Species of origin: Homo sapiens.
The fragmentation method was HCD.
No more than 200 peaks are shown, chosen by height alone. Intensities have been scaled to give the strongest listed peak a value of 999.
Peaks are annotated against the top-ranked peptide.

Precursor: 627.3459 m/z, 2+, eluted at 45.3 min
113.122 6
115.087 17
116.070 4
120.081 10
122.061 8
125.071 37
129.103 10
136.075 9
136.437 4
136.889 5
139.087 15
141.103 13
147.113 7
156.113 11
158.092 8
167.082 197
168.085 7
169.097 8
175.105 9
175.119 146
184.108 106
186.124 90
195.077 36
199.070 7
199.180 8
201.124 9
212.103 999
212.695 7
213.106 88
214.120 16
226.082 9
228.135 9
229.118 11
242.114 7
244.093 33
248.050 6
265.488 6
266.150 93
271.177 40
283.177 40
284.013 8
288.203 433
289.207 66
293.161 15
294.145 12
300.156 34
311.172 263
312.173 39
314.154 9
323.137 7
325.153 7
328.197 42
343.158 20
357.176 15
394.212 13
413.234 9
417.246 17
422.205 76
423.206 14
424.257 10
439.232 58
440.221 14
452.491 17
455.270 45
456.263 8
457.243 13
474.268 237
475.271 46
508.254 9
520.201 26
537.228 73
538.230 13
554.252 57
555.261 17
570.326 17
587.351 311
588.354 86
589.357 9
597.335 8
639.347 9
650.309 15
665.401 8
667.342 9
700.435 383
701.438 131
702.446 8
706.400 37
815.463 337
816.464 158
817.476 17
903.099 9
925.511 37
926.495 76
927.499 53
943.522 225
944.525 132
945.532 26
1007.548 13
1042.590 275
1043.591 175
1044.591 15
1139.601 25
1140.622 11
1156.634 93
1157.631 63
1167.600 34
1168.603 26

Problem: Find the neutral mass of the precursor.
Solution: 1252.677 Da, which is the difference m/z − 1.00728 multiplied by 2.

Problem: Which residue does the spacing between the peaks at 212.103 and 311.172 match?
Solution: Observed 99.069, residue mass 99.068, matched to valine (V).

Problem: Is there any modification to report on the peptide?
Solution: Negative.

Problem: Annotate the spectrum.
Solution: 212.10 b2, 288.20 y2, 700.44 y6, 815.46 y7, 587.35 y5, 1042.59 y9, 311.17 b3, 474.27 y4, 943.52 y8, 1043.59 y9+i, 816.46 y7+i, 175.12 y1, 944.53 y8+i, 701.44 y6+i, 184.11 a2, 1156.63 y10, 186.12 internal-NV-CO, 213.11 b2+i, 588.35 y5+i, 422.21 b4-NH3, 926.50 y8-NH3, 537.23 b5-NH3, 289.21 y2+i, 1157.63 y10+i, 439.23 b4, 554.25 b5, 927.50 y8-NH3+i, 475.27 y4+i, 283.18 a3, 271.18 y2-NH3, 312.17 b3+i, 925.51 y8-H2O, 195.08 b2-NH3, 300.16 internal-LGE, 244.09 internal-QD, 945.53 y8+2i, 1139.60 y10-NH3, 570.33 y5-NH3, 417.25 y3, 214.12 internal-NV, 357.18 internal-QDI, 650.31 b6-NH3, 1044.59 y9+2i, 293.16 b3-H2O, 423.21 b4-NH3+i, 457.24 y4-NH3, 538.23 b5-NH3+i, 294.15 b3-NH3, 229.12 internal-DI, 667.34 b6, 639.35 a6, 201.12 internal-DI-CO, 228.14 internal-VQ, 589.36 y5+2i, 702.45 y6+2i, 158.09 y1-NH3

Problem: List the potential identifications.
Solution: PNVQDILGELR
How sure: very strong, 99%

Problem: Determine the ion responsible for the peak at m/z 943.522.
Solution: Assignment for m/z 943.522: y8, i.e. the last 8 residues (QDILGELR), charge 1+.

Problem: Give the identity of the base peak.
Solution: The peak at m/z 212.103 is b2: the first 2 residues (PN), charge 1+.